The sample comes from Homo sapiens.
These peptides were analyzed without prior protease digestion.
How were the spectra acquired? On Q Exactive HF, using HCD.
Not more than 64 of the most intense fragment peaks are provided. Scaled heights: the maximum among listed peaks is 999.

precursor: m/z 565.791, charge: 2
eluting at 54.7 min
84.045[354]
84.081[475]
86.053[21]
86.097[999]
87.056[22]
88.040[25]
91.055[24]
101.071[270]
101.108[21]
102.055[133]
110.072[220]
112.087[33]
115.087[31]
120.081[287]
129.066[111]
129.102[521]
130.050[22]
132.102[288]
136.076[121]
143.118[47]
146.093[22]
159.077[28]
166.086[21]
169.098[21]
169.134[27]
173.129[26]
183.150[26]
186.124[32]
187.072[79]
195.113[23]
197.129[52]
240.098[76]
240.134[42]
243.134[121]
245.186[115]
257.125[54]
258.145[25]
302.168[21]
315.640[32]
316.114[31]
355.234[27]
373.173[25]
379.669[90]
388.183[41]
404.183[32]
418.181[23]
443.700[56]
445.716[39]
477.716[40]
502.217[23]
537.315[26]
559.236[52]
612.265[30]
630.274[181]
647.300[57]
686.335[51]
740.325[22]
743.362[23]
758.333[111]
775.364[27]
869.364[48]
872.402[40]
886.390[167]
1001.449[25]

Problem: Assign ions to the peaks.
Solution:
* 84.045 = imm E-H2O
* 84.081 = imm K-NH3
* 86.097 = imm L/I
* 88.040 = imm D
* 101.071 = imm Q
* 101.108 = a1
* 102.055 = imm E
* 132.102 = y1
* 240.134 = b2-H2O
* 245.186 = y2
* 257.125 = internal GAQ
* 258.145 = b2
* 315.640 = b6++
* 355.234 = y3-H2O
* 373.173 = b3
* 379.669 = b7++
* 443.700 = b8++
* 502.217 = b4
* 559.236 = b5
* 612.265 = b6-H2O
* 630.274 = b6
* 740.325 = b7-H2O
* 758.333 = b7
* 869.364 = b8-NH3
* 886.390 = b8

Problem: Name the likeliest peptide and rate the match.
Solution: KEDEGAQQLL (99%)

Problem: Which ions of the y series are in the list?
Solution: y1 and y2.

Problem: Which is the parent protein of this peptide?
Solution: Kinesin-like protein KIF7 (KIF7, Q2M1P5), residues 481 to 490.

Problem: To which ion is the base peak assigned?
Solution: The annotation at m/z 86.097 is imm L/I, which stands for the immonium ion of leucine or isoleucine.

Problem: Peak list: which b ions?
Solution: b2, b3, b4, b5, b6, b7 and b8.